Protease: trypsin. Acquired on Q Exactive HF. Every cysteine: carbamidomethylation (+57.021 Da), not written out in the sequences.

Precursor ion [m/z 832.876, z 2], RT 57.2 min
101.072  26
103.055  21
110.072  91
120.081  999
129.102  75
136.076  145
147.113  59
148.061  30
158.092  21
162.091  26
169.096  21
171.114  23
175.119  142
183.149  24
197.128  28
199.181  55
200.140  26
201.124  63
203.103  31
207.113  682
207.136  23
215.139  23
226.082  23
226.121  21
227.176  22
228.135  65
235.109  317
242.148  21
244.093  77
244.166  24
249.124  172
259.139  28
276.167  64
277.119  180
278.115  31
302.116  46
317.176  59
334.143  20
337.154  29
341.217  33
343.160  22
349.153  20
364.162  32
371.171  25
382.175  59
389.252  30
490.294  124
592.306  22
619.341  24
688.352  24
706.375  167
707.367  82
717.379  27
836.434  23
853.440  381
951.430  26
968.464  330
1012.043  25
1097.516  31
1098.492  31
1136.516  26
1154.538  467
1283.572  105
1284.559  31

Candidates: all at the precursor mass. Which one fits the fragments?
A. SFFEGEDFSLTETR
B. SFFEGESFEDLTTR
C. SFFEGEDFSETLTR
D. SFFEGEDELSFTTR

C, namely SFFEGEDFSETLTR. In terms of matched b and y ions, the counts are 11 for A, 9 for B, 13 for C and 9 for D.

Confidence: 0.99
Matched peaks:
175.119,y1
276.167,y2
389.252,y3
490.294,y4
619.341,y5
706.375,y6
853.440,y7
968.464,y8
1097.516,y9
1154.538,y10
1283.572,y11
235.109,b2
382.175,b3
158.092,y1-17
259.139,y2-17
688.352,y6-18
951.430,y8-17
1136.516,y10-18
364.162,b3-18
207.113,a2
197.128,int TL-18
215.139,int TL
249.124,int FE-28
277.119,int FE
120.081,immonium F